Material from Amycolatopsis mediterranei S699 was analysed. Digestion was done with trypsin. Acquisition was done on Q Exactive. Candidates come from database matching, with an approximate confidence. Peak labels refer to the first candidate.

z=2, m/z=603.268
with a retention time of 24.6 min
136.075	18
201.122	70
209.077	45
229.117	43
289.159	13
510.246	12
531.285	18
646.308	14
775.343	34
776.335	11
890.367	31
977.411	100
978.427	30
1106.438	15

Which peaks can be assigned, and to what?
y2 289.159, y4 531.285, y5 646.308, y6 775.343, y7 890.367, y8 977.411, y9 1106.438, b2 229.117, a2 201.122

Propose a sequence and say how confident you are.
1. VESDEDEINR | firm, 99%

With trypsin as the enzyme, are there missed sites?
None.

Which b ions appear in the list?
b2.

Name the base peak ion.
mz=977.411; ion=y8; description=the last 8 residues (SDEDEINR), charge 1+

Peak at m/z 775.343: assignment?
The m/z 775.343 peak is y6, meaning the last 6 residues (EDEINR), charge 1+.